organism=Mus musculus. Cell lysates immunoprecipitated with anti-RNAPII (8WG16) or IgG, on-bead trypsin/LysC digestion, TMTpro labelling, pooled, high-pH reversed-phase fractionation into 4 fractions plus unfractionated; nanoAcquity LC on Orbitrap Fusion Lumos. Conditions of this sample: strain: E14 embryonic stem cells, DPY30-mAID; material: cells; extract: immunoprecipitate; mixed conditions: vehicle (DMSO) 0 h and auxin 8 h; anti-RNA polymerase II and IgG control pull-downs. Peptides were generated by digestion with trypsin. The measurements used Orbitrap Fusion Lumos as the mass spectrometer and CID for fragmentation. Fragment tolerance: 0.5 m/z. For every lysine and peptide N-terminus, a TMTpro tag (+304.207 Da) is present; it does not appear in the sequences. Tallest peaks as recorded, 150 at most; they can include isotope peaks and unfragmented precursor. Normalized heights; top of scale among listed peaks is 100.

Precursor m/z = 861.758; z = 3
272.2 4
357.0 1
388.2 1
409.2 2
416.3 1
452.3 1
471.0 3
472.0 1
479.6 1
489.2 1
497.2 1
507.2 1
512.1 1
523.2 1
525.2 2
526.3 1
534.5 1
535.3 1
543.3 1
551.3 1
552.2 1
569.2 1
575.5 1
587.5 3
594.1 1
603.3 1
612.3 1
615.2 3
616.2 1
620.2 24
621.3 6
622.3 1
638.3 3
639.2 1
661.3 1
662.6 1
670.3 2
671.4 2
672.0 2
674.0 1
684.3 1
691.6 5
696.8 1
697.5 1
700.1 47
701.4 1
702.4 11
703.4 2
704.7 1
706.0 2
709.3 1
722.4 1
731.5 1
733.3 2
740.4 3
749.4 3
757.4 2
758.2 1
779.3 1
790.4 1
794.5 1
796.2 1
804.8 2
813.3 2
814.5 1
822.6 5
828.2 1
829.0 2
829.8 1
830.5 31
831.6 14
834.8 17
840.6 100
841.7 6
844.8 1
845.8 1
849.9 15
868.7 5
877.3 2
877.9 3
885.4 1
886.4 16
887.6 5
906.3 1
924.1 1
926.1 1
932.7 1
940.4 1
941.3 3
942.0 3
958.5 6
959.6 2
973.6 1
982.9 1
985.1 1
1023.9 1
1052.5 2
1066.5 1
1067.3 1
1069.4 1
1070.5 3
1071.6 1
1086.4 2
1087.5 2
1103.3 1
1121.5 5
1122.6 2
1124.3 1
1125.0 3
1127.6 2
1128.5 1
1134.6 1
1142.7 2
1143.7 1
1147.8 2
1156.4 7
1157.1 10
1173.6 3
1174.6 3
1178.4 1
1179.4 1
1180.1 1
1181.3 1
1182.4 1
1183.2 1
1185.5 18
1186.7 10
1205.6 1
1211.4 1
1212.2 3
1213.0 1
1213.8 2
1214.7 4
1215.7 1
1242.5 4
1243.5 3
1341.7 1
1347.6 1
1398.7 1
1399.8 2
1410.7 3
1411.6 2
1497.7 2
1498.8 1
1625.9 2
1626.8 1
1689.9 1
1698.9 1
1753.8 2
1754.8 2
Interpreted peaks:
- 272.2: y2 +PR
- 620.2: y5 +PNH
- 830.5: y7 +PL
- 958.5: y8 +Q
- 1086.4: y9 +Q
- 1173.6: y10 +S
- 587.5: y10^2+
- 671.4: y12^2+ +PA
- 700.1: y13^2+ +G
- 849.9: y16^2+ +PSD
- 615.2: b2 +M[Oxidation]Y
- 702.4: b3 +S
- 886.4: b5 +PS
- 1070.5: b7 +PS
- 1185.5: b8 +D
- 1242.5: b9 +G
- 1410.7: b11 +PA
- 840.6: y16-H2O^2+
- 740.4: b12-H2O^2+
- 1214.7: a9
- 616.2: b2 iso1
- 621.3: y5 iso1
- 703.4: b3 iso1
- 831.6: y7 iso1
- 887.6: b5 iso1
- 959.6: y8 iso1
- 1071.6: b7 iso1
- 1087.5: y9 iso1
- 1243.5: b9 iso1
- 1411.6: b11 iso1
Best candidate: M[Oxidation]YSPSPSDGPASQQPLPNHPR [firm]
Mods: oxidation on M1; Chemical formula: C105[13C]7H172N30[15N]2O36S; Intensity explained: 63%; Protein's organism: Mus musculus; Precursor neutral mass: 2582.252 Da